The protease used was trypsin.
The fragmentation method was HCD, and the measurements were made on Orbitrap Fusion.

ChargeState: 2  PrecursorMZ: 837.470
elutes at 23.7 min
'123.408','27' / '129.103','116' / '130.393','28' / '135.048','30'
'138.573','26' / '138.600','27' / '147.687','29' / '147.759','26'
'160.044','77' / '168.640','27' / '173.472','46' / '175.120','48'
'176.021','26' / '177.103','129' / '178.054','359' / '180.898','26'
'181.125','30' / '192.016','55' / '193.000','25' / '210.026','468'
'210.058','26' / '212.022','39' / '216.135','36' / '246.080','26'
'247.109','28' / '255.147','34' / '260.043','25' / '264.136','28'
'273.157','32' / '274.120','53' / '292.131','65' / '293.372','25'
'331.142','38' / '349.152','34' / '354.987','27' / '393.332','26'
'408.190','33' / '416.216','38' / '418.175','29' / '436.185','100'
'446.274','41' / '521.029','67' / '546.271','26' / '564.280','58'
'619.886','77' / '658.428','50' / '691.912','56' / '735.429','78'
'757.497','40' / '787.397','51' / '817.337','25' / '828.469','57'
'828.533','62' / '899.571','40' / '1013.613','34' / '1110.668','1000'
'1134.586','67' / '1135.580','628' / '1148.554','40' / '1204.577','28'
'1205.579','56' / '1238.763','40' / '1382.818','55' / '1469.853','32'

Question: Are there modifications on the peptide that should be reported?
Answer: Yes, specifically carbamidomethylation on the N-terminus.

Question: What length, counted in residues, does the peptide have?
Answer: 16 residues in total.

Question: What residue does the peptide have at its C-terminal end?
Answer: It is arginine (R).

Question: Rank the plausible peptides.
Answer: [Carbamidomethyl]-FSGSKPNAAVLVATVR
Assignment confidence: 85%
Lower-ranked matches: anything else [15%]

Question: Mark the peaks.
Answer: 175.120 y_1, 177.103 a_1, 216.135 internal SK, 255.147 internal GSK-H2O, 264.136 a_2, 273.157 internal GSK, 274.120 b_2-H2O, 292.131 b_2, 331.142 b_3-H2O, 349.152 b_3, 408.190 a_4, 418.175 b_4-H2O, 436.185 b_4, 446.274 y_4, 546.271 b_5-H2O, 564.280 b_5, 619.886 y_12^2, 658.428 y_6, 691.912 y_14^2, 735.429 y_15^2, 757.497 y_7, 828.469 prec-H2O^2, 828.533 y_8, 899.571 y_9, 1013.613 y_10, 1110.668 y_11, 1238.763 y_12, 1382.818 y_14, 1469.853 y_15

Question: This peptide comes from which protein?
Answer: Formate--tetrahydrofolate ligase (ftsH, Q1PUK7, Kuenenia stuttgartiensis), residues 339 to 354.